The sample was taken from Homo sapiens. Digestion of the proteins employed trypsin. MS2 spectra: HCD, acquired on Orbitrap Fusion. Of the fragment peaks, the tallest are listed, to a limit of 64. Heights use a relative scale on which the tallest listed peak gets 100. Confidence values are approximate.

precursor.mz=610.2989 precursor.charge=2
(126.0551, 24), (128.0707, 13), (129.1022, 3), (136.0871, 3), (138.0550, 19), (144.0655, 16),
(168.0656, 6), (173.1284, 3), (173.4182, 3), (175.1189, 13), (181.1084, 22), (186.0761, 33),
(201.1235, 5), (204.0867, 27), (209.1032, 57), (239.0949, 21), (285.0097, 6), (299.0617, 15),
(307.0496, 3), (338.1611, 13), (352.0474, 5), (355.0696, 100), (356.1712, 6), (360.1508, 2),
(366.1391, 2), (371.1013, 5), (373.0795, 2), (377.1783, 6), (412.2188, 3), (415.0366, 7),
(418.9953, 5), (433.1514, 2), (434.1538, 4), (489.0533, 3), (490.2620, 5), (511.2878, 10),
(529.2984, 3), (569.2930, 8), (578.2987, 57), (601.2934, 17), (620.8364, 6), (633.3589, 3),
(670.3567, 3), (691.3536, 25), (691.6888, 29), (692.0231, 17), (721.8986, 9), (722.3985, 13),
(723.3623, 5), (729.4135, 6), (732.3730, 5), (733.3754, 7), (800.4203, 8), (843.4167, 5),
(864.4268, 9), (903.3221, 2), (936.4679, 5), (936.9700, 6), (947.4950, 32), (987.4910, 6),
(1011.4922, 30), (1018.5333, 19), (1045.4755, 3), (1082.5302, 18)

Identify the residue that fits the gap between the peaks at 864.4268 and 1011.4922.
The observed gap, 147.0654, agrees with the residue mass of phenylalanine (F), 147.0684.

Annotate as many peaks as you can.
mz,ion
175.1189,y1
377.1783,y3
490.2620,y4
864.4268,y7
1011.4922,y8
1082.5302,y9
209.1032,b2
356.1712,b3
843.4167,b7
1045.4755,b9
360.1508,y3-NH3
732.3730,y6-H2O
800.4203,y7-CH4SO
947.4950,y8-CH4SO
1018.5333,y9-CH4SO
338.1611,b3-H2O
181.1084,a2
578.2987,precursor-CH4SO++
601.2934,precursor-H2O++

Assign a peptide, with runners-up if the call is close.
HAFNM[Oxidation]LISDR (very strong)

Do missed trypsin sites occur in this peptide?
There are none.

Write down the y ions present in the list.
y1, y3, y4, y7, y8 and y9.